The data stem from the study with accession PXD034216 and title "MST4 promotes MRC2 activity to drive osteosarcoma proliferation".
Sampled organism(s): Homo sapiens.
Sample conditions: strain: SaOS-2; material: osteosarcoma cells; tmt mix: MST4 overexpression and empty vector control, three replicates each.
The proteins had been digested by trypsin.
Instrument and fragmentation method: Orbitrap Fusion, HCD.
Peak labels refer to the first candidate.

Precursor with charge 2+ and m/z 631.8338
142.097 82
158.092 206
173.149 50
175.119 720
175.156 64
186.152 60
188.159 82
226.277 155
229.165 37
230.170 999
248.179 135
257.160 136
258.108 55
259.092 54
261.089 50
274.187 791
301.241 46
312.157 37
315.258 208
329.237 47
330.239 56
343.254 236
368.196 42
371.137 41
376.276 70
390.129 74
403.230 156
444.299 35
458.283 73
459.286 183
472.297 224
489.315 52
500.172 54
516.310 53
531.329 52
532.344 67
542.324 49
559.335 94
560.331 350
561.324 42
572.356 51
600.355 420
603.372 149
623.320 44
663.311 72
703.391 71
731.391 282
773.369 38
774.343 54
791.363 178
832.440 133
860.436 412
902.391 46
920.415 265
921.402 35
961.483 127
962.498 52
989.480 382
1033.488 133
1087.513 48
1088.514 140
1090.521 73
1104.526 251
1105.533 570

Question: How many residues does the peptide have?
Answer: Number of residues: 8.

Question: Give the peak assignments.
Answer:
175.119,y1 +R
274.187,y2 +V
403.230,y3 +E
663.311,y5 +ME
791.363,y6 +Q
920.415,y7 +E
343.254,b1 +[+229.1629]-I
472.297,b2 +E
600.355,b3 +Q
731.391,b4 +M
860.436,b5 +E
989.480,b6 +E
158.092,y1-NH3
257.160,y2-NH3
774.343,y6-NH3
315.258,a1
444.299,a2
572.356,a3
832.440,a5
961.483,a6
623.320,p-NH3^2
258.108,int. EQ
259.092,int. EE
261.089,int. ME
390.129,int. MEE
230.170,intact tag

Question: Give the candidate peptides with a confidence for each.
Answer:
1. [+229.1629]-IEQMEEVR (0.99)

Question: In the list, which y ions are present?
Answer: y1, y2, y3, y5, y6 and y7.